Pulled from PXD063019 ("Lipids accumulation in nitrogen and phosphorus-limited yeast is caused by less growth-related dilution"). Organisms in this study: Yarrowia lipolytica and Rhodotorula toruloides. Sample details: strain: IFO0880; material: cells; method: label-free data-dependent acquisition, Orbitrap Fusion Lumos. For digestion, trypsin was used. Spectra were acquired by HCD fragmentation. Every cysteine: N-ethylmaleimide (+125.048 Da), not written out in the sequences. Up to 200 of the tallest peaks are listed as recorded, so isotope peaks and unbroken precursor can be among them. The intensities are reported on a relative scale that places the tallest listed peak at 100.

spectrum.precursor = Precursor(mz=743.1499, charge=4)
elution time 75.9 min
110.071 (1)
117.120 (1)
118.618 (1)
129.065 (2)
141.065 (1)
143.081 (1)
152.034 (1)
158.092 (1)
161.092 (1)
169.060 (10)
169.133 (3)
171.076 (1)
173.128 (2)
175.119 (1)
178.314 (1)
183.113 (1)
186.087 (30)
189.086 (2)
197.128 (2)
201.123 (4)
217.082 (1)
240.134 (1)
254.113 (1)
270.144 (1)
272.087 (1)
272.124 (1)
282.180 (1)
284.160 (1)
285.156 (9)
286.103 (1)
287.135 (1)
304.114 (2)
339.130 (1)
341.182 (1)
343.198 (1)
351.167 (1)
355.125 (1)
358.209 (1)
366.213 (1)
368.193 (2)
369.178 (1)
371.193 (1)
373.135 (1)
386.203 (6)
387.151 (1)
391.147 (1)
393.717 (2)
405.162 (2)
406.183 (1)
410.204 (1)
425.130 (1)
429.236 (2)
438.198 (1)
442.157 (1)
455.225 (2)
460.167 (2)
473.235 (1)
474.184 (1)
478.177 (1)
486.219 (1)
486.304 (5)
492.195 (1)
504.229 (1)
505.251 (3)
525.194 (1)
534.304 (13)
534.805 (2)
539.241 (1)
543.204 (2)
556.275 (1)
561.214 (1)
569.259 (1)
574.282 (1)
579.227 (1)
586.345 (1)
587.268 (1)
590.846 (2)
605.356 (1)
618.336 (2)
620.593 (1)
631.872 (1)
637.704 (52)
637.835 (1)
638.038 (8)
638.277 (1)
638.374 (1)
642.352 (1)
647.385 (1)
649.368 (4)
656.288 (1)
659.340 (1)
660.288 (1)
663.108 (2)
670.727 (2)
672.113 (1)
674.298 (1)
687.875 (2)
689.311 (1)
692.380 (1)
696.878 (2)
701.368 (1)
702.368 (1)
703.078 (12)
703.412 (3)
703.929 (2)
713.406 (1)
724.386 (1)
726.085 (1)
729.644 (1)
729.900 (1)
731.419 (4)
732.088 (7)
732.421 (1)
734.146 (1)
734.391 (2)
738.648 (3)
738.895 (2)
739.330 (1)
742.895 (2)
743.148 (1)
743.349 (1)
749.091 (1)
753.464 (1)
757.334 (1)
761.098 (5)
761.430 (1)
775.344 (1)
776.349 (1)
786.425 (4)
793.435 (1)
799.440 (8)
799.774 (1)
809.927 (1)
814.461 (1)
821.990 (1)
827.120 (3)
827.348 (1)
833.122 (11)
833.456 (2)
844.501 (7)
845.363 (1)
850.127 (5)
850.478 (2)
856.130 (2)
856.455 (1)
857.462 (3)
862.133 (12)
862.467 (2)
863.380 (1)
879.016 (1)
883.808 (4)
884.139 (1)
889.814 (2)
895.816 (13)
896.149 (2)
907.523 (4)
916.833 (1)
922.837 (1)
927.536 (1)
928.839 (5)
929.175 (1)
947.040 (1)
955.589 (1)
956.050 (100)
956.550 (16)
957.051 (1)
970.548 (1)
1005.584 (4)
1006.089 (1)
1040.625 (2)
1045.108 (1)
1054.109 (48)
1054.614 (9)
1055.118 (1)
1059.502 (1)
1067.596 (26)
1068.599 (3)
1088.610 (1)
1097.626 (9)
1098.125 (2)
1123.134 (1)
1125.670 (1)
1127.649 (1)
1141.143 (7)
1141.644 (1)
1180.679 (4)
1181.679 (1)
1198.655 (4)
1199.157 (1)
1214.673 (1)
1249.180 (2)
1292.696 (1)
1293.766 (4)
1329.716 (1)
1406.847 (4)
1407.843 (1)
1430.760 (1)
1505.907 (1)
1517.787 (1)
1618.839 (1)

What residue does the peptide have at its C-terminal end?
Arginine (R)

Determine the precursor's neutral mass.
First m/z − 1.00728, then × 4: 2968.570 Da.

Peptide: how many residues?
29 residues.

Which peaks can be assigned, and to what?
110.07 (imm. H); 158.09 (a_2); 161.09 (TS-CO internal); 169.06 (b_2-NH3); 169.13 (PV-CO internal); 171.08 (TS-H2O internal); 173.13 (VT-CO internal); 175.12 (y_1); 183.11 (VT-H2O internal); 186.09 (b_2); 189.09 (TS internal); 197.13 (PV internal); 201.12 (VT internal); 217.08 (TD internal); 254.11 (SSP-H2O internal); 272.12 (SSP internal); 282.18 (PIA internal); 284.16 (SPV internal); 285.16 (b_3); 286.10 (STD-H2O internal); 304.11 (STD internal); 358.21 (a_4); 368.19 (b_4-H2O); 369.18 (b_4-NH3); 371.19 (SSPV internal); 386.20 (b_4); 387.15 (DSSP internal); 391.15 (STDS internal); 393.72 (y_6(2+)); 405.16 (TSTD internal); 406.18 (PGGGH internal); 429.24 (y_7(2+)); 455.23 (b_5-H2O); 473.24 (b_5); 486.30 (y_4); 505.25 (PGGGHV internal); 534.30 (y_9(2+)); 534.81 (y_9(2+) 13C); 556.28 (b_6-H2O); 574.28 (b_6); 586.35 (y_16(3+)); 590.85 (y_10(2+)); 605.36 (y_17(3+)); 637.70 (y_18(3+)); 638.04 (y_18(3+) 13C); 638.37 (y_18(3+) 13C2); 647.39 (y_11(2+)); 649.37 (y_5); 670.73 (y_19(3+)); 672.11 (y_26(4+)); 689.31 (b_7); 696.88 (y_27(4+)); 703.08 (y_20(3+)); 703.41 (y_20(3+) 13C); 703.93 (y_12(2+)); 732.09 (y_21(3+)); 732.42 (y_21(3+) 13C); 738.65 (prec-H2O(4+)); 738.90 (prec-NH3(4+)); 743.15 (prec(4+)); 753.46 (y_13(2+)); 761.10 (y_22(3+)); 761.43 (y_22(3+) 13C); 786.43 (y_6); 799.44 (y_23(3+)); 799.77 (y_23(3+) 13C); 821.99 (y_14(2+)); 833.12 (y_24(3+)); 833.46 (y_24(3+) 13C); 845.36 (b_9-H2O); 857.46 (y_7); 862.13 (y_25(3+)); 862.47 (y_25(3+) 13C); 863.38 (b_9); 879.02 (y_16(2+)); 895.82 (y_26(3+)); 896.15 (y_26(3+) 13C); 907.52 (y_17(2+)); 928.84 (y_27(3+)); 929.18 (y_27(3+) 13C); 947.04 (y_18-H2O(2+)); 956.05 (y_18(2+)); 956.55 (y_18(2+) 13C); 957.05 (y_18(2+) 13C2); 970.55 (y_8); 1005.58 (y_19(2+)); 1006.09 (y_19(2+) 13C); 1045.11 (y_20-H2O(2+)); 1054.11 (y_20(2+)); 1054.61 (y_20(2+) 13C); 1055.12 (y_20(2+) 13C2); 1059.50 (b_11); 1067.60 (y_9); 1068.60 (y_9 13C); 1097.63 (y_21(2+)); 1098.13 (y_21(2+) 13C); 1141.14 (y_22(2+)); 1141.64 (y_22(2+) 13C); 1180.68 (y_10); 1181.68 (y_10 13C); 1198.66 (y_23(2+)); 1199.16 (y_23(2+) 13C); 1249.18 (y_24(2+)); 1292.70 (y_25(2+)); 1293.77 (y_11); 1406.85 (y_12); 1407.84 (y_12 13C); 1505.91 (y_13)

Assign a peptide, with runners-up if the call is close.
GQVTSTDSSPVPGGGHVLLIPIAHYPTLR (confidence 99%)